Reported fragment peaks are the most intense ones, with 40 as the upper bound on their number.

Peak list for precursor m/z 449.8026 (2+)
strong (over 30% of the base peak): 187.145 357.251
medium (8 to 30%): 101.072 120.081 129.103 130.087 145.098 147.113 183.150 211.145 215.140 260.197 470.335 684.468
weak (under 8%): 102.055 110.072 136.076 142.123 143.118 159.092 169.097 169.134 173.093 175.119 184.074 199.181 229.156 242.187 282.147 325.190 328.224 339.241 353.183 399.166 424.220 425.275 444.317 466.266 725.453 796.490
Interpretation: TITILPLK (confident)
Molecular formula: C43H79N9O11 | Theoretical neutral mass: 897.5899 Da | Explained intensity: 72% | Cleavages seen: 5 of 7 | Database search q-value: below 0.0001 | Source protein: DnaJ homolog 1, mitochondrial (NCU05196, V5IP41) | Residues: 235-242 | Species: Neurospora crassa | Observed mass: 897.591 Da
Fragment matches:
129.10	y1-H2O
130.09	y1-NH3
147.11	y1
183.15	internal LP-CO
187.15	a2
211.15	internal LP
215.14	b2
242.19	y2-H2O
260.20	y2
328.22	internal ITI
339.24	y3-H2O
357.25	y3
425.28	internal TILP
470.34	y4
684.47	y6

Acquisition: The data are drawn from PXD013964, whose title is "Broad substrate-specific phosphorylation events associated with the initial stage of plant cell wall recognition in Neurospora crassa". The biological source of the sample is Neurospora crassa. Recorded for this sample: strain: FGSC 2489; genotype: wild type; medium: Vogel's salts, pre-grown on 2% sucrose; treatment: D-xylose; dose: 2 mM; time: 2 minute. Proteins were proteolysed with trypsin. Acquisition was done on Q Exactive.